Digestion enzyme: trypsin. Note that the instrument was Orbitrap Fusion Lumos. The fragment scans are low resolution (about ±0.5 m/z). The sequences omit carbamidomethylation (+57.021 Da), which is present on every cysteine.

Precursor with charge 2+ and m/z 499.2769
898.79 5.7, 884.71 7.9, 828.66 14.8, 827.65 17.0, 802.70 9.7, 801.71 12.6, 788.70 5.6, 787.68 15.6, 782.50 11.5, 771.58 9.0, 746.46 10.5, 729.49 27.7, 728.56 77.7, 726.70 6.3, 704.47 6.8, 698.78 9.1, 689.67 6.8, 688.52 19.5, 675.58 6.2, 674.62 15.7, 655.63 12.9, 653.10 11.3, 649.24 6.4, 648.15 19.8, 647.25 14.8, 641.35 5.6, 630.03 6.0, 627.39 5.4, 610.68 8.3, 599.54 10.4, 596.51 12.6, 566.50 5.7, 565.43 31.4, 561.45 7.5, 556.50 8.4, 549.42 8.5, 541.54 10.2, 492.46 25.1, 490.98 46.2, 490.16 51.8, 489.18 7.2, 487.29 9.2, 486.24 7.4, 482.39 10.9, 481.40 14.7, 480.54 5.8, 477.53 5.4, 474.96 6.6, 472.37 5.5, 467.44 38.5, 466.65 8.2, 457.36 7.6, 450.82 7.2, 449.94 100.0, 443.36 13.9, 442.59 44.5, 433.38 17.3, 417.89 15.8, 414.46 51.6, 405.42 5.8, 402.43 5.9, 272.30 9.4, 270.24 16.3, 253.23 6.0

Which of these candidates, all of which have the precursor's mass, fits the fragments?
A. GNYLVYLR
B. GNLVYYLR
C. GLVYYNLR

Option C.

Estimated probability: 0.90
Ions assigned: 402.43 y3 +NLR; 565.43 y4 +Y; 728.56 y5 +Y; 827.65 y6 +V; 414.46 y6(2+); 270.24 b3 +GLV; 433.38 b4 +Y; 596.51 b5 +Y; 490.16 parent-H2O(2+); 566.50 y4+i; 729.49 y5+i